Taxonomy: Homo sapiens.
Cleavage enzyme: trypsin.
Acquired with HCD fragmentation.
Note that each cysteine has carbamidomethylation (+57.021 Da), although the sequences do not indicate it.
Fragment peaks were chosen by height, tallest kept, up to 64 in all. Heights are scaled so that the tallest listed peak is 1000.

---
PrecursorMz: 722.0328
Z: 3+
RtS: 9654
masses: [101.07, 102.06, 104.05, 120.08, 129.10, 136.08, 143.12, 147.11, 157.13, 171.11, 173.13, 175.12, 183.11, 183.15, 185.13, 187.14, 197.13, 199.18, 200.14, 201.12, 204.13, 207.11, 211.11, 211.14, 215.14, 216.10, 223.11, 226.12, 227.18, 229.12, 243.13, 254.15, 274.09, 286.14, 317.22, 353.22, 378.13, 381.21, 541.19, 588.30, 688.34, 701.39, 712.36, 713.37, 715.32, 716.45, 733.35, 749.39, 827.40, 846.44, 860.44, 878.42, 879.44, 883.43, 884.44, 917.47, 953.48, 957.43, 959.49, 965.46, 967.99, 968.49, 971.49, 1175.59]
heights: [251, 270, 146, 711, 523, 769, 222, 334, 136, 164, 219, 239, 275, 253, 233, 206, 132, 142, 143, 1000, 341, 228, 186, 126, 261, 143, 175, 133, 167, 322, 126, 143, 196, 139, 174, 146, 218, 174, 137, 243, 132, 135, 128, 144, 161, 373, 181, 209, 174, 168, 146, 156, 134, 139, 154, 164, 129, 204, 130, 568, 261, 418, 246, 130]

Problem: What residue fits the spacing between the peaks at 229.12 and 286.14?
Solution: The separation is 57.02, consistent with glycine (G) at residue mass 57.02.

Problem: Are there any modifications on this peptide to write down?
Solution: Yes, it carries oxidation on M8.

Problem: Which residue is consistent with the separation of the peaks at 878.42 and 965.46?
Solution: It works out to 87.04, which fits serine (S) (residue mass 87.03).

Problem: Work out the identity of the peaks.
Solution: y1 = 147.11 | y2 = 204.13 | y3 = 317.22 | y7 = 749.39 | y8 = 878.42 | y9 = 965.46 | y11 = 1175.59 | y11²⁺ = 588.30 | y16²⁺ = 883.43 | y18²⁺ = 968.49 | b2 = 229.12 | b3 = 286.14 | y1-H2O = 129.10 | y18-H2O²⁺ = 959.49 | b2-H2O = 211.11 | b4-H2O = 381.21 | b9-H2O = 971.49 | a1 = 102.06 | a2 = 201.12 | immonium M = 104.05

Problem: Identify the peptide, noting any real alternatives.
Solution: EVGLLKDM[+15.9949]SPLSETEMALGK (secure)